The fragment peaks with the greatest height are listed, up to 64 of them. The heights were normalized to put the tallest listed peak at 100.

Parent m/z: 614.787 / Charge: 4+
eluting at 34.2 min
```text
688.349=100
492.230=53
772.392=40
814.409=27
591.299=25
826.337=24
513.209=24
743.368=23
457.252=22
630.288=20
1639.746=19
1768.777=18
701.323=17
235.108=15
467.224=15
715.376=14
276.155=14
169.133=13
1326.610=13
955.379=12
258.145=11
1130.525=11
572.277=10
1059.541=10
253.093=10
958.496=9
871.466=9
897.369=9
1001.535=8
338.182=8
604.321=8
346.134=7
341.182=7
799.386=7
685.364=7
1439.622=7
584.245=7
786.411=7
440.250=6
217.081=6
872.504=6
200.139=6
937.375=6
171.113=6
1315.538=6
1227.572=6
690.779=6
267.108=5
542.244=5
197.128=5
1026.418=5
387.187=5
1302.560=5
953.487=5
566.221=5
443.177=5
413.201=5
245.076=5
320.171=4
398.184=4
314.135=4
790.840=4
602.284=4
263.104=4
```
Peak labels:
int(PV-28)	169.133
int(PV)	197.128
int(TD)	217.081
int(DE)	245.076
int(HD)	253.093
y2-18	258.145
int(HE)	267.108
y2	276.155
int(DPT)	314.135
b3-18	320.171
b3	338.182
y3-18	387.187
int(PYH)	398.184
int(EPVS)	413.201
int(PTDE)	443.177
b4	467.224
y4	492.230
int(PYHD)	513.209
int(PVSEE)	542.244
y5	591.299
b5	630.288
y6	688.349
a6	715.376
b6	743.368
a7	786.411
y7-18	799.386
b7	814.409
y10	1130.525
b11	1326.610
b14	1639.746
b15	1768.777
Interpretation: LSHEYLAPYHDPTDEPVSEEK
Reliability: very strong, 99%
Modifications: none
Monoisotopic mass: 2455.1179 Da
Bond coverage: 11 of 20
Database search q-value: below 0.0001
Protein: Mitogen-activated protein kinase (SMACR_09127, A0A8S8ZEY7)
Precursor neutral mass: 2455.119 Da
Peptide ends: one end was not made by the enzyme
Order not shown by the fragments: L1-H3, P8-D11, P12-D14, S18-E19, E20-K21

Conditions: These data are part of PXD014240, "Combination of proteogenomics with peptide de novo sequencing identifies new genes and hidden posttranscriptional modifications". Organism of origin: Sordaria macrospora. The sample: strain: R19027 (wild type); genotype: wild type; genome: PRJNA391581; material: mycelium; time: 7 days; medium: BMM liquid medium; method: trypsin digestion, pH 8. The protein sample was treated with trypsin for digestion.